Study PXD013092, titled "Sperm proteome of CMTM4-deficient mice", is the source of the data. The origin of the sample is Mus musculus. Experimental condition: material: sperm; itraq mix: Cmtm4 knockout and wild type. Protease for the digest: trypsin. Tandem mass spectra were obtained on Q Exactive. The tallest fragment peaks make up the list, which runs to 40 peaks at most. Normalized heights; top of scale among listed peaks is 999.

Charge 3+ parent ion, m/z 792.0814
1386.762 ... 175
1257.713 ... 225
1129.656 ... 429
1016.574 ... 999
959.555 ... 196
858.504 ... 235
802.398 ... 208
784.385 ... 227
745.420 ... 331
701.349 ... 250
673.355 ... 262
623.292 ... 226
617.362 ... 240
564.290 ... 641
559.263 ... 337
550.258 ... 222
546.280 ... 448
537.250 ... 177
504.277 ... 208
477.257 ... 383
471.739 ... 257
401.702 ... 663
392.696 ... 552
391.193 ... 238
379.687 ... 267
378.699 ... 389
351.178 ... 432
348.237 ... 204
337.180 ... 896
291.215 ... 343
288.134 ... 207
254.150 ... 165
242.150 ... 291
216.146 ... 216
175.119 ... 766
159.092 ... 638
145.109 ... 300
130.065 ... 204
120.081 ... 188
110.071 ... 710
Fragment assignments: 110.071 (Imm-H), 120.081 (Imm-F), 145.109 (whole tag), 159.092 (Imm-W), 175.119 (y1), 216.146 (b1), 242.150 (internal QL), 288.134 (internal TW), 351.178 (b5^2), 391.193 (y3), 392.696 (b6-H2O^2), 401.702 (b6^2), 477.257 (b3), 504.277 (y4), 546.280 (b4-H2O), 550.258 (b8-H2O^2), 559.263 (b8^2), 564.290 (b4), 617.362 (y5), 623.292 (b9^2), 673.355 (a5), 701.349 (b5), 745.420 (y6), 784.385 (b6-H2O), 802.398 (b6), 858.504 (y7), 959.555 (y8), 1016.574 (y9), 1129.656 (y10), 1257.713 (y11), 1386.762 (y12)
First choice: [iTRAQ4plex]-AFNSHTWEQLGTLQLLSER
Estimated probability: 0.99
Modified residues: an iTRAQ 4-plex tag on the N-terminus; Precursor mass error: +1.0 ppm; Share of listed intensity explained: 80%; Bonds covered: 16 of 18; From protein: Protein ABHD14A (Abhd14a, Q922Q6); Location: 80-98; Taxon: Mus musculus; Neutral mass: 2373.222 Da